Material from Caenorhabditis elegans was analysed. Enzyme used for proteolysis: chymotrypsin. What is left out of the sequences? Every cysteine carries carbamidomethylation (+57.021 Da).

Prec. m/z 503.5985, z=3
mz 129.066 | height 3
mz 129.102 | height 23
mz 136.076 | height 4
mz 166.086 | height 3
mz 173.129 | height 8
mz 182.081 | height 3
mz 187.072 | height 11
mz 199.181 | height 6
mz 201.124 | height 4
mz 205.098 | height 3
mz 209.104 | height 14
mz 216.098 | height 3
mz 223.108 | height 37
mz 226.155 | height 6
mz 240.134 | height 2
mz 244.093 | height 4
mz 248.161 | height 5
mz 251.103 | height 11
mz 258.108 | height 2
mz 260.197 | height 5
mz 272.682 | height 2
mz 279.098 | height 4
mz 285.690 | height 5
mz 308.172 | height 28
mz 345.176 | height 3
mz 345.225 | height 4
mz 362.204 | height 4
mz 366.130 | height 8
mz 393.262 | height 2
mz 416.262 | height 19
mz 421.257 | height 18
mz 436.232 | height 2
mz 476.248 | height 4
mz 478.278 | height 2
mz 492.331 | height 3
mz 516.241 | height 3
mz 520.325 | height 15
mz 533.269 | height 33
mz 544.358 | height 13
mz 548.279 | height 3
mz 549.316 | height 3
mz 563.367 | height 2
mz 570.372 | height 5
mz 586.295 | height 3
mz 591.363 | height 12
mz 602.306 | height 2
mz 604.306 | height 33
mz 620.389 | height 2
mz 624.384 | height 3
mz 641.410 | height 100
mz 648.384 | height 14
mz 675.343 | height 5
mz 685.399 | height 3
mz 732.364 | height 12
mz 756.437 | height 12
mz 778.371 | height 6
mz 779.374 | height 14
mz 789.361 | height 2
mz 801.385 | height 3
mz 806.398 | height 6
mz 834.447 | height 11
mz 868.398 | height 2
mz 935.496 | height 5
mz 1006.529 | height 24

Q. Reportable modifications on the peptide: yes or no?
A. No modifications to list.

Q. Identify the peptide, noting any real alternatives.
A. AHVIVAGEGAAGNNTK 99%

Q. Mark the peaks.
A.
- y1-H2O, 129.102
- b2, 209.104
- int(GEG), 244.093
- y2, 248.161
- int(AGE), 258.108
- b3, 308.172
- y3-NH3, 345.176
- y3, 362.204
- a4, 393.262
- b4, 421.257
- y4, 476.248
- a5, 492.331
- y5-NH3, 516.241
- b5, 520.325
- y5, 533.269
- a6, 563.367
- y6-H2O, 586.295
- b6, 591.363
- y6, 604.306
- a7, 620.389
- b7, 648.384
- y7, 675.343
- y8, 732.364
- b9, 834.447

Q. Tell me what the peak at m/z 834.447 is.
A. The ion b9 gives the peak at m/z 834.447; it corresponds to the first 9 residues (AHVIVAGEG), charge 1+.

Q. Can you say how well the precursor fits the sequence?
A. The error is -0.4 ppm relative to the theoretical m/z of 503.5987.

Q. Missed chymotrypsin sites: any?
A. The peptide contains none.

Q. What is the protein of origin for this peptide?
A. Peptidase M16 N-terminal domain-containing protein (ucr-2.2, Q22370), residues 250 to 265.